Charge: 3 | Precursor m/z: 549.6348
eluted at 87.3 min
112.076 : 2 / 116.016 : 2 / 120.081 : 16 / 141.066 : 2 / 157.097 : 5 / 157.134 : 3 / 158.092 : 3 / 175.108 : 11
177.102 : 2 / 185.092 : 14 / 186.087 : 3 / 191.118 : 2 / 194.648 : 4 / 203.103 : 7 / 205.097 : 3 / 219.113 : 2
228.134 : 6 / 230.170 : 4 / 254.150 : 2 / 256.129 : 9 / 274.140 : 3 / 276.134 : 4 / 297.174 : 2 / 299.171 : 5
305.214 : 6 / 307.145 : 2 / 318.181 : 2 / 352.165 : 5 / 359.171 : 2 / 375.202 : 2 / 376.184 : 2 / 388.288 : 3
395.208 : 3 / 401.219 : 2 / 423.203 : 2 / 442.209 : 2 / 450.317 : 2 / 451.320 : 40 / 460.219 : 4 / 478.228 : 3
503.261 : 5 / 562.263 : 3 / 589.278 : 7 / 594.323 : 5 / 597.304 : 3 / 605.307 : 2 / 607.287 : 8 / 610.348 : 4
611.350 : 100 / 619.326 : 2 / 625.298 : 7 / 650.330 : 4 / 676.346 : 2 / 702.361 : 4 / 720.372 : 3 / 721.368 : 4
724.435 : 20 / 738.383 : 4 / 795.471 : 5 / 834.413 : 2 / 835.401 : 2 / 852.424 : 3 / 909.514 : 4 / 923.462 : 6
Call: TTAFGFLNALC(cam)K(tmtpro), confident, 99%
Modifications: carbamidomethylation on C11 and a TMTpro tag on K12 | Formula: C69[13C]7H120N16[15N]2O20S | Bond coverage: 9 of 11 | From protein: Synaptic vesicle glycoprotein 2A (Sv2a, Q02563) | Measured neutral mass: 1645.883 Da
What each peak is: 451.32 y1; 611.35 y2; 724.44 y3; 795.47 y4; 909.51 y5; 203.10 b2; 274.14 b3; 478.23 b5; 625.30 b6; 738.38 b7; 852.42 b8; 923.46 b9; 594.32 y2-NH3; 185.09 b2-H2O; 256.13 b3-H2O; 460.22 b5-H2O; 607.29 b6-H2O; 720.37 b7-H2O; 834.41 b8-H2O; 835.40 b8-NH3; 175.11 a2; 597.30 a6; 158.09 int. NA-CO; 177.10 int. FG-CO; 186.09 int. NA; 191.12 int. AF-CO; 205.10 int. FG; 219.11 int. AF; 228.13 int. LN; 276.13 int. AFG; 299.17 int. LNA; 318.18 int. GFL; 352.17 int. FGF; 375.20 int. FLN; 423.20 int. AFGF; 120.08 immonium F; 305.21 intact tag

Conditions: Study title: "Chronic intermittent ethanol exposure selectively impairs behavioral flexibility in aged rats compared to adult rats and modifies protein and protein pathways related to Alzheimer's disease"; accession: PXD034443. The specimen is from Rattus norvegicus. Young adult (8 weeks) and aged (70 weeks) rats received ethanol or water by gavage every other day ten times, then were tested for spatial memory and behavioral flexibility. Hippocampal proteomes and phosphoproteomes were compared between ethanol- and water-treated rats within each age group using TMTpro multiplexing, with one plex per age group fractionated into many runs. Proteins were subjected to digestion with trypsin. Measured on Q Exactive HF.